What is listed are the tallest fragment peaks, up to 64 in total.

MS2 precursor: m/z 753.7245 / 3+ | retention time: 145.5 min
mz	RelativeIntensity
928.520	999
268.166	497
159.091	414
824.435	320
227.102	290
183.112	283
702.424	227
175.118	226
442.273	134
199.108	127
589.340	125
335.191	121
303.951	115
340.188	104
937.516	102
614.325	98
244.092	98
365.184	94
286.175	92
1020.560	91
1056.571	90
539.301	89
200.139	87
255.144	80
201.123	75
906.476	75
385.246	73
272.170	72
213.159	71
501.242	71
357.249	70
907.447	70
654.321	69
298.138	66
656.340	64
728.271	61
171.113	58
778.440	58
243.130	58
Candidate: ATLVLDSLQDFQPELFGLPR
Match confidence: fairly high
Other possibilities: none
PTMs: none | Error: -19.0 ppm | Explained intensity: 61% | Cleavages seen: 8 of 19 | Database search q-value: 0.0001 | From protein: Pseudouridine 5'-phosphatase (PUDP, A0ABI7VXN7) | Protein positions: 327-346
Assigned peaks: 175.118 is y1; 272.170 is y2; 442.273 is y4; 589.340 is y5; 702.424 is y6; 928.520 is y8; 286.175 is b3; 385.246 is b4; 255.144 is y2-NH3; 268.166 is b3-H2O; 357.249 is a4; 171.113 is int(GL); 183.112 is int(SL-H2O); 199.108 is int(PE-CO); 201.123 is int(SL); 213.159 is int(LV); 227.102 is int(PE); 244.092 is int(QD)

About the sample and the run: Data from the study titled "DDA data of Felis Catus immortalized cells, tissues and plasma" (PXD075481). Derived from Felis catus. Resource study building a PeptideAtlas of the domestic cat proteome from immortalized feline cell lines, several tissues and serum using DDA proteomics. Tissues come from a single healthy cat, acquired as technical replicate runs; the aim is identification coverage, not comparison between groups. Protease used: trypsin. The fragmentation method was HCD, and the measurements were made on Q Exactive HF.